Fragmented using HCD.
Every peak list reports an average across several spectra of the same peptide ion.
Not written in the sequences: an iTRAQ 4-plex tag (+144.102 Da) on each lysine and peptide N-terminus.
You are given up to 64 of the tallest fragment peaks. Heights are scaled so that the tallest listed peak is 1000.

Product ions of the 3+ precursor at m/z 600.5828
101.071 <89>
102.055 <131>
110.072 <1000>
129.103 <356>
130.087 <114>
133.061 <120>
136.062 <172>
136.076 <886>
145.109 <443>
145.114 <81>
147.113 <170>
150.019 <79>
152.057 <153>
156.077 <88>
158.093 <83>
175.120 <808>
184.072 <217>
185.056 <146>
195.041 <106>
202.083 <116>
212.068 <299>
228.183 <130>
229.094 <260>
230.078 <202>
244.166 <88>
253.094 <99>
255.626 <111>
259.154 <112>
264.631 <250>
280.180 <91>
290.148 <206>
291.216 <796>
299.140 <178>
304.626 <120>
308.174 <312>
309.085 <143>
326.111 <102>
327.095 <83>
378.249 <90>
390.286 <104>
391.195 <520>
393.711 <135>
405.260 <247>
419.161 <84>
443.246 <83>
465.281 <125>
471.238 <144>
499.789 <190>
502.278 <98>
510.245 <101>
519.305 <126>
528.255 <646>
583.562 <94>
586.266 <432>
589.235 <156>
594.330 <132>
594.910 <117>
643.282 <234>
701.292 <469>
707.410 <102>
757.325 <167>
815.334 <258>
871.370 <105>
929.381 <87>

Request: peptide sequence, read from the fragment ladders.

The precursor ion (m/z 600.5828, charge 3+) has a neutral mass of 1798.727 Da.

y ladder, read from the C-terminal end, beginning with water plus a proton (19.018):
y1 175.120: +156.102 = R
y2 290.148: +115.028 = D
y3 391.195: +101.047 = T
y4 528.255: +137.060 = H
y5 643.282: +115.027 = D
y6 757.325: +114.043 = N
y7 871.370: +114.045 = N
From the final y ion to the whole peptide (MH+): 928.36 = unidentified residues

b series from the N-terminal end, starting value H+ (1.007):
b1 308.174: +307.167 = Y with the terminal +144.10
b2 471.238: +163.064 = Y
b3 586.266: +115.028 = D
b4 701.292: +115.026 = D
b5 815.334: +114.042 = N
b6 929.381: +114.047 = N

matched_peptide = YYDDNNNNDHTDR; calculated_mass = 1798.726 Da.

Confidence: 99%
What each peak is: imm. H at 110.072, imm. Y at 136.076, y1 at 175.120, y4 at 528.255, y3 at 391.195, b4 at 701.292, tag ion at 145.109, b3 at 586.266, b1 at 308.174, int(NN) at 229.094, b5 at 815.334, y4^2 at 264.631, y5 at 643.282, y2 at 290.148, int(DN) at 230.078, y6 at 757.325, b2 at 471.238, p-NH3^3 at 594.910, int(DN-CO) at 202.083, y4-H2O^2 at 255.626, y7 at 871.370, y4-H2O at 510.245, int(DH) at 253.094, a1 at 280.180, b6 at 929.381, a2 at 443.246, y1-NH3 at 158.093